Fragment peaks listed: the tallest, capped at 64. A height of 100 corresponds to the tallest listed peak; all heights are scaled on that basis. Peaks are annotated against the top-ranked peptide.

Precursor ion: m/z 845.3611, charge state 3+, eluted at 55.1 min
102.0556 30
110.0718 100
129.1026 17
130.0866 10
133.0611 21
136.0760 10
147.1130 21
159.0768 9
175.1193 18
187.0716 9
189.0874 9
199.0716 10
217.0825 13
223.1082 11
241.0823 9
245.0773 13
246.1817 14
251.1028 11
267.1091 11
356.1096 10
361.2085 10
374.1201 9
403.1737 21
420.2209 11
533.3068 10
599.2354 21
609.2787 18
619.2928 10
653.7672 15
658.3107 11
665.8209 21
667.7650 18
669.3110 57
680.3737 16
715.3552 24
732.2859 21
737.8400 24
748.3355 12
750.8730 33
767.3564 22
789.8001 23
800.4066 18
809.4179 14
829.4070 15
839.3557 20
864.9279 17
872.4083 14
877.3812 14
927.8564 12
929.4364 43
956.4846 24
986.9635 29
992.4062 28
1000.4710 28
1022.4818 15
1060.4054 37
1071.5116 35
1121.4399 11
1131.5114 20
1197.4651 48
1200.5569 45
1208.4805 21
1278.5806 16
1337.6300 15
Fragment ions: 175.12 y1+ | 420.22 y4+ | 533.31 y5+ | 680.37 y6+ | 809.42 y7+ | 956.48 y8+ | 1071.51 y9+ | 1200.56 y10+ | 669.31 y11++ | 737.84 y12++ | 403.17 b3+ | 1060.41 b8+ | 1197.47 b9+ | 599.24 b9++ | 667.77 b10++ | 732.29 b11++ | 789.80 b12++ | 927.86 b14++ | 1121.44 b18-NH3++ | 839.36 precursor-H2O+++ | 159.08 internal GT | 189.09 internal SE-CO | 199.07 internal SE-H2O | 217.08 internal SE | 245.08 internal ED | 267.11 internal EH | 102.06 immonium E | 110.07 immonium H | 136.08 immonium Y
Proposed peptide: RMDYYDSEHHEDFEFISGTR (confidence 0.99)
PTMs: none | Formula: C110H152N30O38S | Calculated mass: 2533.0605 Da | Bonds covered: 11 of 19 | Protein: Bifunctional 3'-phosphoadenosine 5'-phosphosulfate synthase 1 (PAPSS1, O43252) | Precursor neutral mass: 2533.061 Da

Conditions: Organism(s): Homo sapiens. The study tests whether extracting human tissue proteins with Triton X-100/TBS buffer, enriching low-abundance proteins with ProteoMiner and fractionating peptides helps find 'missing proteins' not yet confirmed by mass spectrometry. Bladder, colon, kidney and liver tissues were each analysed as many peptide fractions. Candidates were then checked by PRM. The sample: material: bladder tissue; method: LC-MS/MS, Q Exactive HF. The protease used was trypsin. Fragmentation | HCD.